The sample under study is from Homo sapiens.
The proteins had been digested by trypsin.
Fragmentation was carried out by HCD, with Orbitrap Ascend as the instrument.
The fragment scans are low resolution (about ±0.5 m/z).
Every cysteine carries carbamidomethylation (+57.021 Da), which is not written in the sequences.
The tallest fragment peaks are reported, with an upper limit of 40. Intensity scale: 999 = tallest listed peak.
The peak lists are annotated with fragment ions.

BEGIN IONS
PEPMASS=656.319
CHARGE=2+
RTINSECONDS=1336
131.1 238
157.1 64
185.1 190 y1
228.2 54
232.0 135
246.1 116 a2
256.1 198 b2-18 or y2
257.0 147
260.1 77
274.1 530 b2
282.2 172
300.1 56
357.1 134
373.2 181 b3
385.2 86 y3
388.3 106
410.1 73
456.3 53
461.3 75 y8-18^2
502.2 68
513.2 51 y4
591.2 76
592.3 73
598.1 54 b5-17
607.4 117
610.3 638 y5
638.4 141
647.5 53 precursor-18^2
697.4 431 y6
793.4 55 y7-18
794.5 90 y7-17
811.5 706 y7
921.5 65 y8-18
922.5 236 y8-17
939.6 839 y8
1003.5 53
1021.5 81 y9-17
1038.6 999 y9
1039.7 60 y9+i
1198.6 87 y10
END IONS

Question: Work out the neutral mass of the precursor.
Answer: 1310.623 Da, found by subtracting 1.00728 from the m/z and multiplying the difference by 2.

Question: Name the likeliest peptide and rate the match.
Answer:
1. LCVQNSPQEAR(+10) (prob. 99%)

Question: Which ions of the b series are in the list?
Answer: b2 and b3.

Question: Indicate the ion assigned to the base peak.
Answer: mz=1038.6; ion=y9; description=the last 9 residues (VQNSPQEAR), charge 1+

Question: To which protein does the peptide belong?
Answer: Cleavage stimulation factor subunit 2 (CSTF2, P33240), residues 149 to 159.